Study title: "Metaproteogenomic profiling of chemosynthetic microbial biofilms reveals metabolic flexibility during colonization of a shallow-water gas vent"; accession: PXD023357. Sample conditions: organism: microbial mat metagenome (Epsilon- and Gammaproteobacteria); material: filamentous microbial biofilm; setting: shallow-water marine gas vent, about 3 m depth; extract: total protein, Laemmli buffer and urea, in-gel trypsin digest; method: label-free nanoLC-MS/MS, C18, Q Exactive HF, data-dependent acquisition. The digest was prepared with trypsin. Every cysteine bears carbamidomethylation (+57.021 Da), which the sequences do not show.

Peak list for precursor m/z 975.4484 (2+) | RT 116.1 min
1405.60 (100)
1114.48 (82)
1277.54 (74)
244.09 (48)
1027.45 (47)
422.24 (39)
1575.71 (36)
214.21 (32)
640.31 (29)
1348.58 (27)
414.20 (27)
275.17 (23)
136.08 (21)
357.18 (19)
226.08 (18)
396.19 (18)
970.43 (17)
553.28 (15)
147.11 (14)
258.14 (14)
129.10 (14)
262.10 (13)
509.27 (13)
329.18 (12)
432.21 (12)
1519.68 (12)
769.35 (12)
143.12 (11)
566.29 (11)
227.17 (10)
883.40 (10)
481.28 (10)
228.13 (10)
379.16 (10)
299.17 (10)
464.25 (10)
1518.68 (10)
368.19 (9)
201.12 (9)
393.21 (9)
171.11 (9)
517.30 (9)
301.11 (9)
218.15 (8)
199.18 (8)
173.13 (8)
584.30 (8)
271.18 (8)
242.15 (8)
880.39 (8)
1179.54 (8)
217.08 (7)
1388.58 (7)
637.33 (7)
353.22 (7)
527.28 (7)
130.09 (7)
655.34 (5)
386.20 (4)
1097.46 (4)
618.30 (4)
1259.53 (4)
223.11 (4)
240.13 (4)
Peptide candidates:
1. SSSIGLGAYSGSNESMFGAK	0.99
Modifications: none; Formula: C82H128N22O31S; Order not fixed by the main ion series: none
Peak identities:
1405.60 (100) y14
1114.48 (82) y11
1277.54 (74) y12
244.09 (48) b3-H2O
1027.45 (47) y10
422.24 (39) y4
1575.71 (36) y16
214.21 (32) ?
640.31 (29) y6
1348.58 (27) y13
414.20 (27) b5-H2O
275.17 (23) y3
136.08 (21) immonium Y
357.18 (19) b4-H2O
226.08 (18) ?
396.19 (18) ?
970.43 (17) y9
553.28 (15) y5
147.11 (14) y1
258.14 (14) y3-NH3
129.10 (14) y1-H2O
262.10 (13) b3
509.27 (13) ?
329.18 (12) ?
432.21 (12) b5
1519.68 (12) y15 isotope
769.35 (12) y7
143.12 (11) IG-CO internal
566.29 (11) ?
227.17 (10) ?
883.40 (10) y8
481.28 (10) ?
228.13 (10) GLG internal
379.16 (10) GAYS internal
299.17 (10) GLGA internal
464.25 (10) ?
1518.68 (10) y15
368.19 (9) ?
201.12 (9) y2-NH3
393.21 (9) ?
171.11 (9) IG internal
517.30 (9) ?
301.11 (9) ?
218.15 (8) y2
199.18 (8) ?
173.13 (8) ?
584.30 (8) b7-H2O
271.18 (8) ?
242.15 (8) LGA internal
880.39 (8) ?
1179.54 (8) ?
217.08 (7) ES internal
1388.58 (7) y14-NH3
637.33 (7) ?
353.22 (7) ?
527.28 (7) b6-H2O
130.09 (7) y1-NH3
655.34 (5) b8-H2O
386.20 (4) ?
1097.46 (4) y11-NH3
618.30 (4) ?
1259.53 (4) y12-H2O
223.11 (4) ?
240.13 (4) ?